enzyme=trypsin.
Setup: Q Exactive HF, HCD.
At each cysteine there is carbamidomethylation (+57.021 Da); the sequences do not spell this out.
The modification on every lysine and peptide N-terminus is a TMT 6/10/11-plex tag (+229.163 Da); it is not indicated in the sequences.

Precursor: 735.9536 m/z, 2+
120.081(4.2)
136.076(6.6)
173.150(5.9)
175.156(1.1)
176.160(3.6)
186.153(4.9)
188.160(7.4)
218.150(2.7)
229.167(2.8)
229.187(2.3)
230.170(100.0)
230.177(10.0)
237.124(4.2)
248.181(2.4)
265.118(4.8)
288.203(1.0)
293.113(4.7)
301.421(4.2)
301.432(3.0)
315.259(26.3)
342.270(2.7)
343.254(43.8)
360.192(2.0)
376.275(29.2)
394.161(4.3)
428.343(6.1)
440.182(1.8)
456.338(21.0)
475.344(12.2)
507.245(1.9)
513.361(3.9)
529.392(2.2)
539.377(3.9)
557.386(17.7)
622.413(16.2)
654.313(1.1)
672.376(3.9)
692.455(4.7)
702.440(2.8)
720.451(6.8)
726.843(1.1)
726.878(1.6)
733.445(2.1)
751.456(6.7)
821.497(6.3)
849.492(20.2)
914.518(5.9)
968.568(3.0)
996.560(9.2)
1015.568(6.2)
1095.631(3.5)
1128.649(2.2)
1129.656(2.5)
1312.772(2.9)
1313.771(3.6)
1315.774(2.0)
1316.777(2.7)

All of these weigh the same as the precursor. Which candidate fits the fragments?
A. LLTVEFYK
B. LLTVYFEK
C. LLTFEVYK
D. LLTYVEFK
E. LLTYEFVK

E
Matches (b and y ions) = 8 for A, 8 for B, 8 for C, 10 for D and 14 for E.

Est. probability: 0.99
Fragment assignments: imm(F) (120.081); imm(Y) (136.076); whole tag (230.170); int(TY-CO) (237.124); int(TY) (265.118); int(YE) (293.113); a1 (315.259); b1 (343.254); y1 (376.275); int(TYE) (394.161); a2 (428.343); int(YEF) (440.182); b2 (456.338); y2 (475.344); int(LTYE) (507.245); a3 (529.392); b3-H2O (539.377); b3 (557.386); y3 (622.413); a4 (692.455); b4-H2O (702.440); b4 (720.451); y4-H2O (733.445); y4 (751.456); a5 (821.497); b5 (849.492); y5 (914.518); a6 (968.568); b6 (996.560); y6 (1015.568); b7 (1095.631); y7 (1128.649); y7 iso1 (1129.656)